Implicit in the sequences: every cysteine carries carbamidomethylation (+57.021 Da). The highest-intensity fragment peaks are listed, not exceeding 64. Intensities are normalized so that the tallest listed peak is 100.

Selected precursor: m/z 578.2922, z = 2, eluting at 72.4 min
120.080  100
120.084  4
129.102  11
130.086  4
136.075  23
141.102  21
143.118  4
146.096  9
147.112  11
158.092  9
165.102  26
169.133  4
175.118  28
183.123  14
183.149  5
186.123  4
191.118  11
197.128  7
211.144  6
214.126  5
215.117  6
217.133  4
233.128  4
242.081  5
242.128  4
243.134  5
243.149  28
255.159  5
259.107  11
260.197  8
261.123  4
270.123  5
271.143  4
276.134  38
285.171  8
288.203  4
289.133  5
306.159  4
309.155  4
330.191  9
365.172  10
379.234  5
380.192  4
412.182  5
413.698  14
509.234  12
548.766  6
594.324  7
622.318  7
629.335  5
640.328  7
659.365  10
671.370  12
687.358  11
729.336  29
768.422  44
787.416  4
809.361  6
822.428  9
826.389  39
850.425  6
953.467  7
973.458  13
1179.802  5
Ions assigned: 175.118 y1 +R; 306.159 y2 +M; 729.336 y5 +PYY; 365.172 y5^2; 826.389 y6 +P; 413.698 y6^2; 973.458 y7 +F; 183.123 b1 +[+26.0157]-R; 330.191 b2 +F; 687.358 b5 +PPY; 850.425 b6 +Y; 158.092 y1-NH3; 289.133 y2-NH3; 809.361 y6-NH3; 659.365 a5; 822.428 a6; 233.128 internal-PY-CO; 261.123 internal-PY; 120.080 immonium F; 136.075 immonium Y
Proposed peptide: [+26.0157]-RFPPYYMR - 0.90
Modifications: an acetaldehyde adduct on the N-terminus
Mass error: +0.3 ppm
Share of listed intensity explained: 46%
Bonds covered: 6 of 7
From protein: Y-box-binding protein 1 (YBX1, P67809)
Order taken from the database: P4-Y5

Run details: The biological source of the sample is Homo sapiens. Conditions of this sample: strain: OCI-AML5; material: cells. The digest was prepared with trypsin. For these measurements the instrument was Q Exactive HF and fragmentation was done by HCD.